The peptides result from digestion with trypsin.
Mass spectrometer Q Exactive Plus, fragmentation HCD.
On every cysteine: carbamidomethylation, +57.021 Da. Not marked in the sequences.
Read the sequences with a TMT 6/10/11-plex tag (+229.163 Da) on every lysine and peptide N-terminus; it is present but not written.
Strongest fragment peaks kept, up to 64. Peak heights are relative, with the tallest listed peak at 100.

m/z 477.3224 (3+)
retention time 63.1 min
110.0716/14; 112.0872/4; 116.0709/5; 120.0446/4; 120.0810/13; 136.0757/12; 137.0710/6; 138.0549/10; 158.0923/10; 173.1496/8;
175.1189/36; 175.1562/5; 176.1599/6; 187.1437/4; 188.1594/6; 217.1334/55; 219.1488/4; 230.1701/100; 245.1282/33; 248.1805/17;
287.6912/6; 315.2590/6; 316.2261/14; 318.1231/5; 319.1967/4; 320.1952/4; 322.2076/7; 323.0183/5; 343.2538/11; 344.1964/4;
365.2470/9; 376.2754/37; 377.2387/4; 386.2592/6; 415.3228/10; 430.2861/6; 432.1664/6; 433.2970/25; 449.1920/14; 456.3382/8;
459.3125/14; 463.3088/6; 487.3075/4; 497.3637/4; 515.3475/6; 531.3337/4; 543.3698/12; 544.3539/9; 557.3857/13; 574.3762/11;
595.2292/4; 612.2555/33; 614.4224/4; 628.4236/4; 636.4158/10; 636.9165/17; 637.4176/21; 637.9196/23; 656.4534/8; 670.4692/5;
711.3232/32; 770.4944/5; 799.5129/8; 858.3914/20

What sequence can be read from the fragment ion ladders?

Given a precursor m/z of 477.3224 and a charge of 3+, the neutral mass equals 1428.945 Da.

From the N-terminus, the b series, with one proton (1.007) as its origin:
b1 343.2538: +342.2465 = L/I with the terminal +229.16
b2 456.3382: +113.0844 = L/I
b3 557.3857: +101.0475 = T
b4 670.4692: +113.0835 = L/I
b5 799.5129: +129.0437 = E
Beyond the last b ion, up to the whole peptide (MH+, less water): 612.43 = a gap (residues unknown)

That gives LLTLE<612.43>; these steps do not settle the rest. Read L as L or I.

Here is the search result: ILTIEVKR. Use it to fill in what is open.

VK(+229.16)R accounts for the 612.43 gap (calc. 612.427).
Peptide mass: 1428.943 Da (calculated).

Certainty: 98%
Fragment ions: 112.0872: R-17 immonium, 158.0923: y(1)-17, 175.1189: y(1), 230.1701: tag ion, 315.2590: a(1), 316.2261: y(3)^2, 343.2538: b(1), 456.3382: b(2), 515.3475: y(2)-17, 544.3539: y(7)^2, 557.3857: b(3), 614.4224: y(3)-17, 628.4236: b(7)^2, 670.4692: b(4), 799.5129: b(5)